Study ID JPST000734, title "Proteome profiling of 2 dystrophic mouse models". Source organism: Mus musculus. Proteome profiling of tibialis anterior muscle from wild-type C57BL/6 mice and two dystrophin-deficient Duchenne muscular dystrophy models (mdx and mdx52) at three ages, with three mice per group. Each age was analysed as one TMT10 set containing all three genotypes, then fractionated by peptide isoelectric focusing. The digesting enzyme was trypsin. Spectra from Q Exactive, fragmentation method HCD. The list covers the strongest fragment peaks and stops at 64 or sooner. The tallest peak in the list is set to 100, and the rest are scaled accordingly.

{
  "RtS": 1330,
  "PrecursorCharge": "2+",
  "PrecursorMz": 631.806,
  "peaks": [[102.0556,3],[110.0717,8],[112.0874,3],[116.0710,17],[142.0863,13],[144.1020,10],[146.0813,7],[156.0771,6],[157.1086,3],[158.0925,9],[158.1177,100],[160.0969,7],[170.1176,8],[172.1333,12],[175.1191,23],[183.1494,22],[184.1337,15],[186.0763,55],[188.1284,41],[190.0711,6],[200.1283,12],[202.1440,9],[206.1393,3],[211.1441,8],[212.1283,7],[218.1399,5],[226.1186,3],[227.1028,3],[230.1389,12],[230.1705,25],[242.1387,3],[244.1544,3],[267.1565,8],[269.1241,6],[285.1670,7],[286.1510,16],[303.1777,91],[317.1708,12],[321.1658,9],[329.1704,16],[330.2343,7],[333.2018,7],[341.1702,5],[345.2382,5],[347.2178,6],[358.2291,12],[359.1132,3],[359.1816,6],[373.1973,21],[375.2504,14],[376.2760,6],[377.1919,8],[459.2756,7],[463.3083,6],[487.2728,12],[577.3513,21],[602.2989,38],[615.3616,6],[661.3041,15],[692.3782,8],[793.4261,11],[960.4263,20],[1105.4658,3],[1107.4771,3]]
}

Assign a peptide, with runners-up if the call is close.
{"(tmt)-QEDWGDQR": "fairly confident"}

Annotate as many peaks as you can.
immonium E = 102.0556, immonium R-NH3 = 112.0874, y1-H2O = 157.1086, y1-NH3 = 158.0925, y1 = 175.1191, intact tag = 230.1705, y2-H2O = 285.1670, y2-NH3 = 286.1510, y2 = 303.1777, a1 = 330.2343, b1 = 358.2291, a2 = 459.2756, b2 = 487.2728, b3 = 602.2989, y5 = 661.3041, b6 = 960.4263

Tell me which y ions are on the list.
y1, y2 and y5.